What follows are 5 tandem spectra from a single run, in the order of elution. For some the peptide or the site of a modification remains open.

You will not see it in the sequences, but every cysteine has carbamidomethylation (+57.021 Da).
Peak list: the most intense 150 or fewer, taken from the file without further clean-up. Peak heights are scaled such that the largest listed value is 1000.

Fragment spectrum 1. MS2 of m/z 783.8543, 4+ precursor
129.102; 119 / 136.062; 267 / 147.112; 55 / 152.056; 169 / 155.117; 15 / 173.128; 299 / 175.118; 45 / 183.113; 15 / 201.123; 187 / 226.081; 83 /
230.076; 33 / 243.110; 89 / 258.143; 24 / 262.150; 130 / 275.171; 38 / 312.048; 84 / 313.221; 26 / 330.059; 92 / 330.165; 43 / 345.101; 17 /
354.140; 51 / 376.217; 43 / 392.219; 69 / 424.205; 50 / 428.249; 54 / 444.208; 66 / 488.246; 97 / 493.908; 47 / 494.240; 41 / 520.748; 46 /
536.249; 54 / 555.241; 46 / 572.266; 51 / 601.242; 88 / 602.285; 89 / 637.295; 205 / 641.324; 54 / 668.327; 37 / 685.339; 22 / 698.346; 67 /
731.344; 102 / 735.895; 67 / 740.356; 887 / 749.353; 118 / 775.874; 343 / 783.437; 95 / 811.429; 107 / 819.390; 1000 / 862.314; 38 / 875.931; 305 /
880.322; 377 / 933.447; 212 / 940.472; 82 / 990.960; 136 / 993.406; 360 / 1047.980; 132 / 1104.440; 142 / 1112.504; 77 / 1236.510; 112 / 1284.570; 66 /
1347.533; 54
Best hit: KALDS(+79.97)NSLENDDLSAPGREPGHFNPESR [55%] or KALDSNS(+79.97)LENDDLSAPGREPGHFNPESR [45%]
Positional isomers that this scan does not fully resolve.
Fragment assignments for the leading candidate: 819.390 -> y(15) 2+, 740.356 -> y(13) 2+, 775.874 -> y(14) 2+, 875.931 -> y(16) 2+, 173.128 -> int. SL-CO, 933.447 -> y(17) 2+, 201.123 -> int. SL, 990.960 -> y(18) 2+, 1047.980 -> y(19) 2+, 262.150 -> y(2), 749.353 -> y(6), 811.429 -> b(8)-H3PO4, 731.344 -> y(6)-H2O, 488.246 -> y(4), 602.285 -> y(5), 940.472 -> b(9)-H3PO4, 1112.504 -> y(20) 2+, 698.346 -> b(7)-H3PO4, 1284.570 -> b(12)-H3PO4, 444.208 -> int. NSLE, 428.249 -> b(4), 493.908 -> y(13) 3+, 520.748 -> y(9) 2+, 175.118 -> y(1), 330.165 -> int. SLE, 494.240 -> y(13) 3+ M+1, 230.076 -> int. ND, 313.221 -> b(3), 345.101 -> int. NDD, 183.113 -> b(2)-NH3

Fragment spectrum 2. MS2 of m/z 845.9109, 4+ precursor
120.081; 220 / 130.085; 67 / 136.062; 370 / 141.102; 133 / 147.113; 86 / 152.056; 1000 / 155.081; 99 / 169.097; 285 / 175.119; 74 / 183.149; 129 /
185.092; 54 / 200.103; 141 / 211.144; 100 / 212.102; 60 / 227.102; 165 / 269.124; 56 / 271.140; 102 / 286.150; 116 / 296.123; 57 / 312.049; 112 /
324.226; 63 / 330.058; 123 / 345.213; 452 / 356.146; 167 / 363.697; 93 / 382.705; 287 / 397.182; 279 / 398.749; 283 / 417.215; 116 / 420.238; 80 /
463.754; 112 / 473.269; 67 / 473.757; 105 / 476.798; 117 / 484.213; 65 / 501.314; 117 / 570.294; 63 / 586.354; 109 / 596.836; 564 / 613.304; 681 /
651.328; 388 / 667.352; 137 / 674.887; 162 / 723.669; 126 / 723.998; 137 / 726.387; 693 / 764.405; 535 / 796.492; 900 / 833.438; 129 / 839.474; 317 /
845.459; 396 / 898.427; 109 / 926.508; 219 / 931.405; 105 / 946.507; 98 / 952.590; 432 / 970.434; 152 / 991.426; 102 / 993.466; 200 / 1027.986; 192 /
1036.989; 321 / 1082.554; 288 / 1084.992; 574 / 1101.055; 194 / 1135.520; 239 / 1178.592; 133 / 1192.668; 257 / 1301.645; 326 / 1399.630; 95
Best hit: RGAAAADLLSSS(+79.97)PESQHGGTQSPGGGQPLLQPTK [50%] or RGAAAADLLSSSPESQHGGTQS(+79.97)PGGGQPLLQPTK [15%] or RGAAAADLLSS(+79.97)SPESQHGGTQSPGGGQPLLQPTK [15%]
Positional isomers that this scan does not fully resolve.
Fragment assignments for the leading candidate: 796.492 -> y(7), 726.387 -> b(8), 613.304 -> b(7), 596.836 -> y(12) 2+, 345.213 -> y(3), 839.474 -> b(9), 1082.554 -> b(12)-H3PO4, 398.749 -> y(7) 2+, 397.182 -> int. PGGGQ, 1192.668 -> y(12), 926.508 -> b(10), 1101.055 -> y(22) 2+, 200.103 -> int. GAA, 463.754 -> b(10) 2+, 586.354 -> y(5), 271.140 -> int. GAAA, 363.697 -> b(8) 2+, 147.113 -> y(1), 420.238 -> b(9) 2+, 130.085 -> y(1)-NH3, 473.269 -> y(4), 324.226 -> int. PLL, 212.102 -> int. PGG, 269.124 -> int. PGGG

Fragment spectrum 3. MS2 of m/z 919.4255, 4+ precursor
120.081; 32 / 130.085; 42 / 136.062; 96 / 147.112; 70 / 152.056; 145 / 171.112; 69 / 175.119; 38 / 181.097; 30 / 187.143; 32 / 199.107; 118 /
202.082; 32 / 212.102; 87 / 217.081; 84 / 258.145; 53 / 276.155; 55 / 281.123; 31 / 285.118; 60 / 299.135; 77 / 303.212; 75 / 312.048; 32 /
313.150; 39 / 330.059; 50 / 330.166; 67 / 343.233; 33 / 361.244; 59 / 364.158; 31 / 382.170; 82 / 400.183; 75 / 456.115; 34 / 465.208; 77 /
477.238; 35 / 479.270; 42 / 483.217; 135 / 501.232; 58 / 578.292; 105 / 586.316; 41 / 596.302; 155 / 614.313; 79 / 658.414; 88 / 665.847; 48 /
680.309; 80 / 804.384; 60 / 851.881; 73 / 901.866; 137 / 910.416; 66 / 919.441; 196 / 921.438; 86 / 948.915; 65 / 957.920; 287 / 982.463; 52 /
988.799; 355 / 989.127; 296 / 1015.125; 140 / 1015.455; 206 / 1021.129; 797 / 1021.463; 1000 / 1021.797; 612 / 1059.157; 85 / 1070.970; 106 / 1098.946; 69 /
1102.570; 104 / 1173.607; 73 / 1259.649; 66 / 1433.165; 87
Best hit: TPNSTLPPAGRPSEEPEPDY(+79.97)EAIQTLNREEEK [90%]
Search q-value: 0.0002
Fragment assignments: 1021.463 -> y(26) 3+ M+1, 1021.129 -> y(26) 3+, 1021.797 -> y(26) 3+ M+2, 957.920 -> y(15) 2+, 596.302 -> b(6)-H2O, 483.217 -> b(5)-H2O, 199.107 -> b(2), 1070.970 -> y(17) 2+, 212.102 -> int. PN, 217.081 -> int. SE, 382.170 -> b(4)-H2O, 614.313 -> b(6), 299.135 -> int. PNS, 400.183 -> b(4), 851.881 -> y(13) 2+, 147.112 -> y(1), 171.112 -> a(2), 1259.649 -> y(10), 948.915 -> y(15)-H2O 2+, 804.384 -> y(6), 501.232 -> b(5), 276.155 -> y(2), 258.145 -> y(2)-H2O, 665.847 -> y(11) 2+, 479.270 -> int. PPAGR, 130.085 -> y(1)-NH3, 586.316 -> b(12)-H2O 2+, 313.150 -> b(3), 456.115 -> int. PDY(+79.97), 202.082 -> int. NS, 281.123 -> int. PNS-H2O, 181.097 -> b(2)-H2O

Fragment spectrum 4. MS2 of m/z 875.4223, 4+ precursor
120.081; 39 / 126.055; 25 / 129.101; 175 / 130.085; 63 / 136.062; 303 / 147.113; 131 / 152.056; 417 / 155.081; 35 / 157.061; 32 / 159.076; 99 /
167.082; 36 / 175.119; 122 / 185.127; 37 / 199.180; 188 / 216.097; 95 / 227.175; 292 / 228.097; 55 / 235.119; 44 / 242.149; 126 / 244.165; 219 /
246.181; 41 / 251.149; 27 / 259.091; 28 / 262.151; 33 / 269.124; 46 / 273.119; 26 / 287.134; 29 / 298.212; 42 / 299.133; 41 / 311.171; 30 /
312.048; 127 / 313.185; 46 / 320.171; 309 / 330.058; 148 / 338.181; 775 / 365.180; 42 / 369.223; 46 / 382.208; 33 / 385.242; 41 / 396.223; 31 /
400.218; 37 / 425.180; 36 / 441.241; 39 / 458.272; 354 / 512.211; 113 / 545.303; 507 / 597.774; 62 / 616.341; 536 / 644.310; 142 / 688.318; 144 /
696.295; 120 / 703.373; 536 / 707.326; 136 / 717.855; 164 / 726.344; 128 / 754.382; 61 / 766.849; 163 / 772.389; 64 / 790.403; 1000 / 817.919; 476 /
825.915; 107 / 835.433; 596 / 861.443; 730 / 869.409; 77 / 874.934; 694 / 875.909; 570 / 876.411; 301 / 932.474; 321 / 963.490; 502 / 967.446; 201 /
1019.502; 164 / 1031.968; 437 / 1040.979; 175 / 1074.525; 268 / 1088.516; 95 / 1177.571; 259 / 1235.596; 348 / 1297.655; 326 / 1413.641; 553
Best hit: INKTS(+79.97)PVTASDPAGPSYAAATLQASSAASSASPVSR [65%] or INKT(+79.97)SPVTASDPAGPSYAAATLQASSAASSASPVSR [15%] or INKTSPVTAS(+79.97)DPAGPSYAAATLQASSAASSASPVSR [5%]
Positional isomers that this scan does not fully resolve.
Fragment assignments for the leading candidate: 790.403 -> y(8), 861.443 -> y(9), 616.341 -> y(6), 703.373 -> y(7), 545.303 -> y(5), 1031.968 -> b(21)-H2O 2+, 458.272 -> y(4), 932.474 -> y(10), 1177.571 -> y(13), 1040.979 -> b(21) 2+, 1019.502 -> y(11), 644.310 -> y(14)-H2O 2+, 175.119 -> y(1), 772.389 -> y(8)-H2O, 597.774 -> b(11) 2+, 313.185 -> int. LQA, 269.124 -> int. QAS-H2O, 441.241 -> y(4)-NH3, 400.218 -> int. LQAS, 262.151 -> y(2), 287.134 -> int. QAS

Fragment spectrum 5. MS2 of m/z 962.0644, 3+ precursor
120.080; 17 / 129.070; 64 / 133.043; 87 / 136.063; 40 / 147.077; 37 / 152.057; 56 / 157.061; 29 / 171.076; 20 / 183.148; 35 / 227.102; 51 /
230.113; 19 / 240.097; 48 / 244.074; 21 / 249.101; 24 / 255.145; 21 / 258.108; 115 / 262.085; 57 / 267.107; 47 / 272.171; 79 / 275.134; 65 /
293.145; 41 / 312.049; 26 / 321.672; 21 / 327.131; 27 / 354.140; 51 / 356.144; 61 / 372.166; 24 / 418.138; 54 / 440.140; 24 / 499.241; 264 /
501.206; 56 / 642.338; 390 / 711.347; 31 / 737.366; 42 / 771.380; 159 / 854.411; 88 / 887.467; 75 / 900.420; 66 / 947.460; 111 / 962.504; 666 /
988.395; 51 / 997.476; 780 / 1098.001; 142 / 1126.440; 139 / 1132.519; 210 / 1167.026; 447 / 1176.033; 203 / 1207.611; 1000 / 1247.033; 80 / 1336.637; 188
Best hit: SSTCSS(+79.97)GEDSVFSHEPLPEEPCLPR [90%] or SSTCS(+79.97)SGEDSVFSHEPLPEEPCLPR [5%]
Positional isomers that this scan does not fully resolve.
Fragment assignments for the leading candidate: 1207.611 -> y(10), 997.476 -> y(8), 642.338 -> y(5), 499.241 -> y(8) 2+, 1132.519 -> y(20)-H3PO4 2+, 1176.033 -> y(21)-H3PO4 2+, 771.380 -> y(6), 1098.001 -> y(19) 2+, 258.108 -> b(3)-H2O, 947.460 -> y(16) 2+, 854.411 -> y(14) 2+, 133.043 -> immonium C(cam), 272.171 -> y(2), 900.420 -> y(7), 356.144 -> int. PEE, 262.085 -> int. TC, 501.206 -> int. FSHE, 418.138 -> b(4)-H2O, 227.102 -> int. EP, 354.140 -> int. SHE, 267.107 -> int. HE, 737.366 -> y(12) 2+, 147.077 -> a(2), 157.061 -> b(2)-H2O, 372.166 -> int. FSH, 255.145 -> y(2)-NH3, 244.074 -> int. TC-H2O, 321.672 -> y(5) 2+, 120.080 -> immonium F

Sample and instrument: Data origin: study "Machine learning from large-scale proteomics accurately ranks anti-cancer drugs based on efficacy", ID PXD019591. The material is from Homo sapiens. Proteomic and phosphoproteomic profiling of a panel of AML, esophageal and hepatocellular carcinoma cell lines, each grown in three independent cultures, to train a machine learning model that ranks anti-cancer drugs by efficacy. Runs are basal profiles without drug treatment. Experimental condition: material: cancer cell line. Proteins were subjected to digestion with trypsin. MS instrument: Q Exactive Plus.